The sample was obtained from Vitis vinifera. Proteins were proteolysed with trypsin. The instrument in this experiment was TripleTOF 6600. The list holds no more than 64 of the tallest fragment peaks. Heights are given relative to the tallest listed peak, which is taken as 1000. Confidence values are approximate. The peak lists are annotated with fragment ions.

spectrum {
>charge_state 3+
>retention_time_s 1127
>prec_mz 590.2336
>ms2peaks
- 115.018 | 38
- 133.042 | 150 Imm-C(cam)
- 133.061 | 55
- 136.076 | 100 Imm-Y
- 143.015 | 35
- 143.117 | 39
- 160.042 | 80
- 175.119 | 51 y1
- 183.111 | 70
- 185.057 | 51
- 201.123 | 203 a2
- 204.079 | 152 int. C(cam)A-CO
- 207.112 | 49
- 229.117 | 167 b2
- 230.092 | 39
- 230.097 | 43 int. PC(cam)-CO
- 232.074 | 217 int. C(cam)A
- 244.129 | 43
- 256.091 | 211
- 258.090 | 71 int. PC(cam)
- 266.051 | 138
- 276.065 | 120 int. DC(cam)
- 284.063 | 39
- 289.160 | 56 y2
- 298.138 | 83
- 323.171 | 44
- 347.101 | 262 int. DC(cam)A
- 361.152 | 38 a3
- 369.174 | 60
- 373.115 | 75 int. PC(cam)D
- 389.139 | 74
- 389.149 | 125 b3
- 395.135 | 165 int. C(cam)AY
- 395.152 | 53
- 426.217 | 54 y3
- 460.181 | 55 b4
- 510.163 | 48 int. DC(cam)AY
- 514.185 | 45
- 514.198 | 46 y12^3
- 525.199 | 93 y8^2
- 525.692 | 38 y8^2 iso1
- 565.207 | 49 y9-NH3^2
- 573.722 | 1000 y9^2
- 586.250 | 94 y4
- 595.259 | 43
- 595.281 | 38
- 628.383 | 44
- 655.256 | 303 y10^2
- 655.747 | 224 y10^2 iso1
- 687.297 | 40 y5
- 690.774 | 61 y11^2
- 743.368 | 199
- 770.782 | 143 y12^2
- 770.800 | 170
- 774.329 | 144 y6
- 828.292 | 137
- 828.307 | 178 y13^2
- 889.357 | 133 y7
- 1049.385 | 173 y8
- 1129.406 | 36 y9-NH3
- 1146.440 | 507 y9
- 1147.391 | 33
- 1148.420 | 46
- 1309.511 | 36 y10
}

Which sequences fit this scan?
IDC(cam)AYPC(cam)DSTC(cam)HNR (secure, 99%)